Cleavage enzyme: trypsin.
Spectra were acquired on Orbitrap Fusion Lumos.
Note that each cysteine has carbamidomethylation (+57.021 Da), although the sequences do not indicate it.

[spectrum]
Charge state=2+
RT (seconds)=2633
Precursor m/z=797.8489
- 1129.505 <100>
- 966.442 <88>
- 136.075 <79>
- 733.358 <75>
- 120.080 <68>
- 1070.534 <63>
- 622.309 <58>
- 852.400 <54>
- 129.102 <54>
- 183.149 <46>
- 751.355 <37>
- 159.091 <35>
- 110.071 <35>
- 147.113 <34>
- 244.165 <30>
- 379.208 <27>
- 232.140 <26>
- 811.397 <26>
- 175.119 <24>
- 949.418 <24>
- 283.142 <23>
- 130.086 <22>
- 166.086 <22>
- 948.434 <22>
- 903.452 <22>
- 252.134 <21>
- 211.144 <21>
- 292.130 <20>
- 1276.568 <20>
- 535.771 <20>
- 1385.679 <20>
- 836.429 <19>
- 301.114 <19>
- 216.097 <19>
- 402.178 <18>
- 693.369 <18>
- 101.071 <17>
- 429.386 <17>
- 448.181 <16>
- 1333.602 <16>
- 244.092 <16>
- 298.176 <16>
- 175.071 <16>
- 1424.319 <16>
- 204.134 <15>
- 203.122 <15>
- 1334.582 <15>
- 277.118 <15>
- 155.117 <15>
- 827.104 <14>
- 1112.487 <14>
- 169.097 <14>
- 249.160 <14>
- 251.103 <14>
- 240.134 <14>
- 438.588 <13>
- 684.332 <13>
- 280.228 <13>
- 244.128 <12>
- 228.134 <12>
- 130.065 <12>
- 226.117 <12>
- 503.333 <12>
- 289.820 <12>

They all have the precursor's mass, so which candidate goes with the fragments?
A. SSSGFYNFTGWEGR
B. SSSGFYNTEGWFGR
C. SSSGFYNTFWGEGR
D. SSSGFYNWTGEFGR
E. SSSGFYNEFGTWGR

Candidate B. Matched b and y ions per candidate: 8 for A, 11 for B, 9 for C, 9 for D and 8 for E.

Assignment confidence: almost certain
Marked peaks: [(1129.505, "y9"), (966.442, "y8"), (136.075, "Imm-Y"), (120.080, "Imm-F"), (622.309, "y5"), (852.400, "y7"), (751.355, "y6"), (159.091, "Imm-W"), (379.208, "y3"), (232.140, "y2"), (175.119, "y1"), (949.418, "y8-NH3"), (948.434, "y8-H2O"), (292.130, "int SGF"), (1276.568, "y10"), (301.114, "b4-H2O"), (216.097, "int NT"), (448.181, "b5-H2O"), (1333.602, "y11"), (244.092, "b3-H2O"), (175.071, "b2"), (1112.487, "y9-NH3")]